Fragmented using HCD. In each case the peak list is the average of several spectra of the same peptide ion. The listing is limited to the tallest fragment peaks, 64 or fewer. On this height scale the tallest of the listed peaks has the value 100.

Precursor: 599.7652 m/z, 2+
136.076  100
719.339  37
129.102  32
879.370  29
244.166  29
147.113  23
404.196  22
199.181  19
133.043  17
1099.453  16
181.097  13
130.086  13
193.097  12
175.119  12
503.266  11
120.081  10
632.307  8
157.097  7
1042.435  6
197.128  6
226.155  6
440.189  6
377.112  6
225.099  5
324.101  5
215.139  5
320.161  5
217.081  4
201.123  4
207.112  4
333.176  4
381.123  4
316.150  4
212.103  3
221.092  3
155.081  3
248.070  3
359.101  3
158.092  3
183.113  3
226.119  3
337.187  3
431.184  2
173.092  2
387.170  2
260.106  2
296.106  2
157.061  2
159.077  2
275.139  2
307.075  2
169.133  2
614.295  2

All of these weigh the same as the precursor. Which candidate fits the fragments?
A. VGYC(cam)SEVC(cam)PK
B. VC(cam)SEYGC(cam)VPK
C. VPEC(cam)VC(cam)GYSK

A, which is VGYC(cam)SEVC(cam)PK.

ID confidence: firm
Fragment annotation: {"a2": 129.102, "y1-NH3": 130.086, "immonium C(cam)": 133.043, "immonium Y": 136.076, "y1": 147.113, "b2": 157.097, "internal GY-CO": 193.097, "internal SE": 217.081, "internal GY": 221.092, "y2-H2O": 226.155, "y2": 244.166, "internal C(cam)S": 248.070, "internal VC(cam)": 260.106, "internal YC(cam)-CO": 296.106, "internal SEV": 316.150, "b3": 320.161, "internal YC(cam)": 324.101, "internal C(cam)SE-H2O": 359.101, "internal C(cam)SE": 377.112, "internal GYC(cam)": 381.123, "y3-NH3": 387.170, "y3": 404.196, "y7-H2O²⁺": 431.184, "y7²⁺": 440.189, "y4": 503.266, "y5-H2O": 614.295, "y5": 632.307, "y6": 719.339, "y7": 879.370, "y8": 1042.435, "y9": 1099.453}